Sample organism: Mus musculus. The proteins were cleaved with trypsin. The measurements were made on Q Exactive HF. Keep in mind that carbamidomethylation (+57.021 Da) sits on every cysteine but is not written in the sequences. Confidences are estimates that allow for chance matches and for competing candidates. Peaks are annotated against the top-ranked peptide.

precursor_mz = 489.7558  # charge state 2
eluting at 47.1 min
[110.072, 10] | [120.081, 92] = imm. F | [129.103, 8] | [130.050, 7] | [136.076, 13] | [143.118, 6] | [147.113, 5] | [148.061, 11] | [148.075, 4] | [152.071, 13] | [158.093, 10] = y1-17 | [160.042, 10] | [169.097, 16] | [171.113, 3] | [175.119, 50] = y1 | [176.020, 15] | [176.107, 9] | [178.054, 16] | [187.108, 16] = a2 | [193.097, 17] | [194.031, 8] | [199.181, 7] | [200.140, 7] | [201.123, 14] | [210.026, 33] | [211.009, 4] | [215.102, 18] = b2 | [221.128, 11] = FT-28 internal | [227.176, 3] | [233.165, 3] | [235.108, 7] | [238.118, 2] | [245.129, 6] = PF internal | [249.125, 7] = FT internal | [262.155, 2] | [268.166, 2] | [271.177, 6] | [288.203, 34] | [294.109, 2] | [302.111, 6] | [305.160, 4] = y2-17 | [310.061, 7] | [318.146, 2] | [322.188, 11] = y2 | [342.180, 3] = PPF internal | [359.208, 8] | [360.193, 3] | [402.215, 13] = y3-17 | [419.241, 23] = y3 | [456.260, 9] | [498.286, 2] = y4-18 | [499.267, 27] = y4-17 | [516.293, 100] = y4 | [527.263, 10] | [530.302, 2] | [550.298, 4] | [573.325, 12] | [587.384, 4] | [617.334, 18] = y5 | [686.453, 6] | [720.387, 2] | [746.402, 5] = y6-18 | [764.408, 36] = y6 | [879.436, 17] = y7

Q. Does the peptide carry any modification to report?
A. No.

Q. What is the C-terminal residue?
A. Arginine (R).

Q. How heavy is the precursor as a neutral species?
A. By the relation M = (m/z − 1.00728) × 2, M is 977.497 Da.

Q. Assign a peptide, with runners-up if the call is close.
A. VDFTPPFR, 99%

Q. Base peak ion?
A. m/z: 516.293 | Ion: y4 | Description: the last 4 residues (PPFR), charge 1+

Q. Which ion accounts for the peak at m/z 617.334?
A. m/z 617.334: y5, the last 5 residues (TPPFR), charge 1+.

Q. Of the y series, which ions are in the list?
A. y1, y2, y3, y4, y5, y6 and y7.

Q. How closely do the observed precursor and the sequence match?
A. The theoretical value, m/z 489.7558, yields a relative error of 0.0 ppm.